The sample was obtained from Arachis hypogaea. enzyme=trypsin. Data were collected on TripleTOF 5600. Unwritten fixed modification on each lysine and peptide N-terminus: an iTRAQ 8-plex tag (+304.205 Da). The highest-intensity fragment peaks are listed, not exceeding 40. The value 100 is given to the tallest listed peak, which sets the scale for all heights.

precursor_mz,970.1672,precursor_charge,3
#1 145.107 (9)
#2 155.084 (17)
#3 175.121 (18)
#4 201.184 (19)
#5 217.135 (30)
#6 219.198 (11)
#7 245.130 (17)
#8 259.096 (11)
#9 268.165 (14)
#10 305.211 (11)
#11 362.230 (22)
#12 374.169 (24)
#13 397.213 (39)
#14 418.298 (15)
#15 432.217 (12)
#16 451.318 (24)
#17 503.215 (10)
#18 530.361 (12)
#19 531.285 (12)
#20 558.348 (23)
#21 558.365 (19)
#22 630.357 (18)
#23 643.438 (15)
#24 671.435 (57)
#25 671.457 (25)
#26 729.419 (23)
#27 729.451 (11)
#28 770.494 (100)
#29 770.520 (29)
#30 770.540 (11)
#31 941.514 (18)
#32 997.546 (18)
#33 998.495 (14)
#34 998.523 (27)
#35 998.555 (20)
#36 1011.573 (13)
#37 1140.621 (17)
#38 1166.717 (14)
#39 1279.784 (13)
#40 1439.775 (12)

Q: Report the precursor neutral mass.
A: Evaluating 3 × (m/z − 1.00728) gives 2907.480 Da.

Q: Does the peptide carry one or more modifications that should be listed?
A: No, none.

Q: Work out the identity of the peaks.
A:
mz,ion
175.121,y1
268.165,int. PGL
305.211,tag ion
362.230,b1
374.169,int. PFE
432.217,y3
530.361,a3
531.285,y4
558.348,b3
630.357,y5
643.438,a4
671.435,b4
729.419,y6
770.520,b5
941.514,y8
998.523,y9
1166.717,b9
1279.784,b10

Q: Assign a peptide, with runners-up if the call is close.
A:
1. GPVLVPGLELPFEEEGPDVVVQER (confidence 99%)